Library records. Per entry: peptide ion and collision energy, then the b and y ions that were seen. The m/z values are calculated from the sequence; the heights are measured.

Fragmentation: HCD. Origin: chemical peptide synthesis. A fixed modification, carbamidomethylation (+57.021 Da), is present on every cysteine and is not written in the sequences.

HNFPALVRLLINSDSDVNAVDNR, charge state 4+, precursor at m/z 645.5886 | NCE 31
175.1190/60 <y1>; 252.1091/360 <b2>; 289.1619/520 <y2>;
399.1775/280 <b3>; 404.1888/360 <y3>; 468.2641/40 <b8 2+>;
495.2360/20 <y9 2+>; 503.2572/510 <y4>; 524.8062/100 <b9 2+>;
567.2674/60 <b5>; 574.2944/450 <y5>; 581.3482/460 <b10 2+>;
598.3162/30 <b16 3+>; 637.8903/400 <b11 2+>; 688.3373/1000 <y6>;
693.0323/100 <b19 3+>; 694.9117/320 <b12 2+>; 738.4277/120 <b13 2+>;
776.7484/40 <y21 3+>; 779.4199/40 <b7>; 787.4057/120 <y7>;
795.9412/210 <b14 2+>; 839.4572/140 <b15 2+>; 896.9706/850 <b16 2+>;
902.4326/100 <y8>; 935.5210/20 <b8>; 946.5049/100 <b17 2+>;
989.4647/60 <y9>; 1003.5264/50 <b18 2+>; 1039.0449/20 <b19 2+>

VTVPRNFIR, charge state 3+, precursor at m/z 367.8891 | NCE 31
175.1190/330 <y1>; 201.1234/130 <b2>; 288.2030/30 <y2>;
353.2114/30 <y5 2+>; 401.7378/580 <y6 2+>; 451.2720/470 <y7 2+>;
501.7958/1000 <y8 2+>; 549.3143/110 <y4>; 802.4683/50 <y6>

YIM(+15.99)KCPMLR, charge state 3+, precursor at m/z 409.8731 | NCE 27
175.1190/120 <y1>; 258.6518/140 <y4 2+>; 277.1547/110 <b2>;
288.2030/190 <y2>; 338.6671/40 <y5 2+>; 356.6615/30 <b5 2+>;
402.7146/140 <y6 2+>; 405.1879/10 <b6 2+>; 419.2435/140 <y3>;
424.1901/50 <b3>; 476.2323/900 <y7 2+>; 516.2963/1000 <y4>;
532.7743/380 <y8 2+>; 552.2850/10 <b4>; 676.3269/520 <y5>;
712.3157/30 <b5>; 804.4219/220 <y6>

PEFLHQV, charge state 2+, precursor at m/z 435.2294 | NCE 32
118.0863/120 <y1>; 227.1026/980 <b2>; 246.1448/290 <y2>;
312.6606/260 <b5 2+>; 374.1711/800 <b3>; 376.6899/360 <b6 2+>;
383.2037/1000 <y3>; 487.2551/290 <b4>; 496.2878/180 <y4>;
624.3140/480 <b5>; 643.3562/410 <y5>; 752.3726/30 <b6>;
772.3988/410 <y6>

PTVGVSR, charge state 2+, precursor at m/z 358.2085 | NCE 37
175.1190/1000 <y1>; 199.1077/170 <b2>; 262.1510/110 <y2>;
418.2408/420 <y4>; 517.3093/400 <y5>; 618.3569/370 <y6>

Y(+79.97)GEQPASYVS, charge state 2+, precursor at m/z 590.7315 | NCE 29
106.0499/580 <y1>; 205.1183/370 <y2>; 301.0584/510 <b2>;
430.1010/310 <b3>; 558.1595/480 <b4>; 623.3035/610 <y6>;
726.2495/330 <b6>; 813.2815/110 <b7>; 976.3448/1000 <b8>;
1075.4132/110 <b9>

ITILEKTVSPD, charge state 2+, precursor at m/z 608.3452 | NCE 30
215.1390/410 <b2>; 231.0975/1000 <y2>; 318.1296/240 <y3>;
328.2231/70 <b3>; 441.3072/40 <b4>; 444.7373/20 <y8 2+>;
501.2793/20 <y9 2+>; 551.8032/30 <y10 2+>; 570.3497/50 <b5>;
646.3406/120 <y6>; 775.3832/280 <y7>; 799.4924/50 <b7>;
888.4673/330 <y8>; 898.5608/30 <b8>; 985.5928/90 <b9>;
1001.5513/180 <y9>; 1102.5990/60 <y10>